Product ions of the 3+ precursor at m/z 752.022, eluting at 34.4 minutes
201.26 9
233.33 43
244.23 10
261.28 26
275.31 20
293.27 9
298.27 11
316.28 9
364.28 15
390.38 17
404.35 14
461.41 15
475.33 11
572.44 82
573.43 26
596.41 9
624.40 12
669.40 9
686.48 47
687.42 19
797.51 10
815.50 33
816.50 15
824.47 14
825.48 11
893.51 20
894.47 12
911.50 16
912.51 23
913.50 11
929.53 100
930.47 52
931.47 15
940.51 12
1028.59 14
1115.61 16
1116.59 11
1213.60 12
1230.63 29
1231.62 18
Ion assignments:
y3	275.31
y4	404.35
y5	475.33
y6	572.44
y7	686.48
y8	815.50
y9	929.53
y10	1028.59
y11	1115.61
y12	1230.63
b2	261.28
b3	390.38
b4	461.41
b5	624.40
b7	824.47
b8	911.50
y2-NH3	201.26
y7-NH3	669.40
y8-H2O	797.51
y9-NH3	912.51
y12-NH3	1213.60
b8-H2O	893.51
a2	233.33
a5	596.41
y6+i	573.43
y7+i	687.42
y8+i	816.50
b8-H2O+i	894.47
y9-NH3+i	913.50
y9+i	930.47
y11+i	1116.59
y12+i	1231.62
First choice: FLEAYEASIDSVNENPAEGAK (0.99)
Calculated monoisotopic mass: 2253.0437 Da

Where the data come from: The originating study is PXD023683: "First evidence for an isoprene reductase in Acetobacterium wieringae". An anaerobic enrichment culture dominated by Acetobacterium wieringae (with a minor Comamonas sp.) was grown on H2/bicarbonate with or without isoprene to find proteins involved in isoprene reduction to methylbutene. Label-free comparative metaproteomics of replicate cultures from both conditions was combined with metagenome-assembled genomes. Sample details: organism: enrichment culture (Acetobacterium wieringae and Comamonas sp.); material: cells; medium: H2/bicarbonate minimal medium; treatment: no isoprene; time: 10 days. Protein digestion was performed with trypsin. Acquisition: HCD on Orbitrap Fusion Lumos. The fragment scans are low resolution (about ±0.5 m/z).